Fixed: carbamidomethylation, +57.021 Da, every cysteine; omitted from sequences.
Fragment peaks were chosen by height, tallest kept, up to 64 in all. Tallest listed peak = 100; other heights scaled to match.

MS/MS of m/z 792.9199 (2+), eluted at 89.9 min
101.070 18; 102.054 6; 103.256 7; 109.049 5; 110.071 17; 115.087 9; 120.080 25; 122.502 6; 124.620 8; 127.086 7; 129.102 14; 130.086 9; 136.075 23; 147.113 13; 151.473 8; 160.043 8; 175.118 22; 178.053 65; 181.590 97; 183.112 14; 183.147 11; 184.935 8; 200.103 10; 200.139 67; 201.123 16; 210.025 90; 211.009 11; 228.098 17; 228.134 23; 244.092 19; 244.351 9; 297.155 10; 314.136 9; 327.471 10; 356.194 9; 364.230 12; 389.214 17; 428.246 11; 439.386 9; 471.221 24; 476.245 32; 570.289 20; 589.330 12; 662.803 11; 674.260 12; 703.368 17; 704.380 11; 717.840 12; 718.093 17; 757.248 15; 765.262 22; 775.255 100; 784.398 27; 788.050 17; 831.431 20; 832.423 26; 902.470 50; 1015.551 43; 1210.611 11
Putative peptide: NIQDVLAQNLSGGQK, 0.99
Calculated mass: 1583.8267 Da
Precursor mass error: -0.9 ppm
Matched intensity: 31%
Cleavages seen: 11 of 14
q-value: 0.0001
From protein: ABC-type organic anion transporter ABCA8 (ABCA8, O94911)
Precursor neutral mass: 1583.825 Da
Ion assignments:
Q immonium	101.070
y1-18	129.102
y1-17	130.086
y1	147.113
a2	200.139
b2	228.134
b3	356.194
y4	389.214
b4	471.221
y5	476.245
b5	570.289
y6	589.330
y7	703.368
y8	831.431
y9	902.470
y10	1015.551

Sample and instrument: The sample material stems from Homo sapiens. Sample details: material: sural nerve tissue, fresh frozen; extract: RIPA buffer then 8 M urea, Bullet Blender; dose: 600 µg tissue. Digestion: trypsin. Instrument: Orbitrap Eclipse (fragmentation by HCD).